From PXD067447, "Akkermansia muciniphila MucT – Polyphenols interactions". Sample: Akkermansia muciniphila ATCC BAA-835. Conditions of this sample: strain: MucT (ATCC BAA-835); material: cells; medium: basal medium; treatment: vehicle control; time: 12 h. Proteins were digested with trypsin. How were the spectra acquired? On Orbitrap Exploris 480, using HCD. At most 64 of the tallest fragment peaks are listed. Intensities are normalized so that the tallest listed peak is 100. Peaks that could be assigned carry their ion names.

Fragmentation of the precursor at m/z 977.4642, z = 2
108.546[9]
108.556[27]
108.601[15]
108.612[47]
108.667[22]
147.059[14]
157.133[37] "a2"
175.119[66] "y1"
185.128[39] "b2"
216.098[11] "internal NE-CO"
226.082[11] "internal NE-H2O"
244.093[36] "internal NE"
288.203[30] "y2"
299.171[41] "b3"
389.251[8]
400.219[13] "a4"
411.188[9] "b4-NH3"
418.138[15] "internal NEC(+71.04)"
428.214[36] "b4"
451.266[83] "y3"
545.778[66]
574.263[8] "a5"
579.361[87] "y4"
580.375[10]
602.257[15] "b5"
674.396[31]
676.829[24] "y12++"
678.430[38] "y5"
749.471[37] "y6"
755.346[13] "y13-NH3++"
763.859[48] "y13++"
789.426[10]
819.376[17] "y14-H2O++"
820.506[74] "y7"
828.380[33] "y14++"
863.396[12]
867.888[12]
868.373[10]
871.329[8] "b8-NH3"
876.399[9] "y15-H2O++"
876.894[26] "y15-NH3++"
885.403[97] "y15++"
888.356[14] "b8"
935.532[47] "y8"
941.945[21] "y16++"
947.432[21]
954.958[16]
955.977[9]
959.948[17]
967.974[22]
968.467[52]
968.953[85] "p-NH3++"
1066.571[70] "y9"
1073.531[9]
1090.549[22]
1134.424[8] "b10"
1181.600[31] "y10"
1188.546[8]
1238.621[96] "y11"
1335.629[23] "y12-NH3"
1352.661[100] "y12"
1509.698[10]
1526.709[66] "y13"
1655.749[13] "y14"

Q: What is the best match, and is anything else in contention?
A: ALNEC(+71.04)NGDMDAAVKYLR [90%]

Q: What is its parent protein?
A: Elongation factor Ts (tsf, B2UPX5), residues 26 to 42.

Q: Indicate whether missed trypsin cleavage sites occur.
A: 1, namely after K14.

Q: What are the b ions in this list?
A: b2, b3, b4, b5, b8 and b10.